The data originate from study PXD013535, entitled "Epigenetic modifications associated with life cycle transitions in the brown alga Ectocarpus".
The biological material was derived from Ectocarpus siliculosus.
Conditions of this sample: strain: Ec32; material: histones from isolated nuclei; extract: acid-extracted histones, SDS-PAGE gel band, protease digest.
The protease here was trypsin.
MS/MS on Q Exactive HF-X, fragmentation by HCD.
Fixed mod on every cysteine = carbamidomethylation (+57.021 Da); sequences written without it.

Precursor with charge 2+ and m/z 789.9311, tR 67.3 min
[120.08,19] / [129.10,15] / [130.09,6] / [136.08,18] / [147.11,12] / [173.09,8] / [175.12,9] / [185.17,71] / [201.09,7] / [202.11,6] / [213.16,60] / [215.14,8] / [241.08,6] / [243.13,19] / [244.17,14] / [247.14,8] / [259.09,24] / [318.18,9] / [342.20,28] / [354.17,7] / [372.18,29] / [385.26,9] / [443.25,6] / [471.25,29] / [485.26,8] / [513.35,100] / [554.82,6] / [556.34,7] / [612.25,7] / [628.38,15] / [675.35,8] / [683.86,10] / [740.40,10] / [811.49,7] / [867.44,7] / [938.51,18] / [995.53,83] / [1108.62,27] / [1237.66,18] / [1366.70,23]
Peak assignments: imm F at 120.08 | y1-H2O at 129.10 | y1-NH3 at 130.09 | imm Y at 136.08 | y1 at 147.11 | a2 at 185.17 | b2 at 213.16 | internal LE-CO at 215.14 | internal EE-H2O at 241.08 | internal LE at 243.13 | internal EE at 259.09 | internal LGF at 318.18 | b3 at 342.20 | internal LEE-H2O at 354.17 | internal LEE at 372.18 | b4 at 471.25 | internal LEEL at 485.26 | y4 at 513.35 | y9²⁺ at 554.82 | y5 at 628.38 | y11²⁺ at 683.86 | y12²⁺ at 740.40 | y7 at 938.51 | y8 at 995.53 | y9 at 1108.62 | y10 at 1237.66 | y11 at 1366.70
Proposed sequence: VLEELGFYDPIRK [very high]
Modified residues: none; Calculated monoisotopic mass: 1577.8453 Da; Bonds covered: 9 of 12; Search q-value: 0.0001; Measured neutral mass: 1577.848 Da; Stretches of unproven order: F7-Y8, P10-R12